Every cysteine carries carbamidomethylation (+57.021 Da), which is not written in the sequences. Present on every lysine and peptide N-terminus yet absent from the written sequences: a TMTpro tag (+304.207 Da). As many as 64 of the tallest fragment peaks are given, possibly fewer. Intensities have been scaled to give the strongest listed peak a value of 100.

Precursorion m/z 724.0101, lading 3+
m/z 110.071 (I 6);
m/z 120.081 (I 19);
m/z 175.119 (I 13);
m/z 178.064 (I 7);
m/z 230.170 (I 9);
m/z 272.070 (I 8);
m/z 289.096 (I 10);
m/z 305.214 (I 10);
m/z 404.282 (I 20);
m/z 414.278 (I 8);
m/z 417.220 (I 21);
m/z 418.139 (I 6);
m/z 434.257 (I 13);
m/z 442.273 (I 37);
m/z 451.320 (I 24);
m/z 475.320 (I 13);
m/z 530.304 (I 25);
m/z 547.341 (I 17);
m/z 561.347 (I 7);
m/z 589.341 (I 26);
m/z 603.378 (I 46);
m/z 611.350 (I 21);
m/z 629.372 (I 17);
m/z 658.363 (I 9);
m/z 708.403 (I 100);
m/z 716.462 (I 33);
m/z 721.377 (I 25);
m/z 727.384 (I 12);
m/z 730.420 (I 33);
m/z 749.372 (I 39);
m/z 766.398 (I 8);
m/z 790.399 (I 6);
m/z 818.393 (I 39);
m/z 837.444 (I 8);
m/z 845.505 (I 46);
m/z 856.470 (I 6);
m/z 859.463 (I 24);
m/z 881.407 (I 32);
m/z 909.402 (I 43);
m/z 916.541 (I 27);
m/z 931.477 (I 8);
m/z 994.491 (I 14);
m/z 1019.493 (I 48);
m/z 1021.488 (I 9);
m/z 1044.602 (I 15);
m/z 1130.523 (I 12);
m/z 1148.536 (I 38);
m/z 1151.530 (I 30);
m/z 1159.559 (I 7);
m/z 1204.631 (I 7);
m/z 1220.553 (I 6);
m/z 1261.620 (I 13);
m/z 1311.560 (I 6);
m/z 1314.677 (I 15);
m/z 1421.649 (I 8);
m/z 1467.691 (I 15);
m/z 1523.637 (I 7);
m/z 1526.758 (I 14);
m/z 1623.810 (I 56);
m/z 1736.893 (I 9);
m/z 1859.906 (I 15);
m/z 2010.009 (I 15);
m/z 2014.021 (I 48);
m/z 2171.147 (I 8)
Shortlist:
  HFCCLECETVLGGQR [99%]
Modified residues: only the fixed ones; Formula: C84[13C]7H145N25[15N]2O28S3; Calculated monoisotopic mass: 2169.0090 Da; Bond coverage: 12 of 14; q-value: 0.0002; Protein: Prickle-like protein 1 (Prickle1, Q71QF9); Measured neutral mass: 2169.008 Da; Residues whose order the peaks leave open: G12-Q14
Ions assigned: 1019.493: y9; 909.402: b4; 749.372: b3; 1148.536: y10; 442.273: b1; 730.420: y7; 881.407: a4; 1151.530: b6; 589.341: b2; 530.304: y5; 721.377: a3; 859.463: y8; 417.220: y4; 120.081: imm F; 629.372: y6; 175.119: y1; 1261.620: y11; 1130.523: y10-H2O; 305.214: intact tag; 1421.649: y12; 414.278: a1; 1523.637: b9-H2O; 561.347: a2; 110.071: imm H; 1311.560: b7
Probable co-eluting peptide: VAQLEAQCQEPCK [z=3] - 451.320: y1; 475.320: b2; 603.378: b3; 611.350: y2; 708.403: y3; 716.462: b4; 837.444: y4; 845.505: b5; 916.541: b6; 1044.602: b7; 1204.631: b8

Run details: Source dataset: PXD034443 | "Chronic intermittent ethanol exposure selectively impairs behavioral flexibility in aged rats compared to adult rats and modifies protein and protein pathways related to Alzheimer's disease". The sample was sourced from Rattus norvegicus. The sample: material: hippocampus; time: young adult (8 weeks old at start); tmt mix: ethanol gavage and water gavage rats; fraction: 22. Proteolysis: trypsin. The instrument used was Q Exactive HF.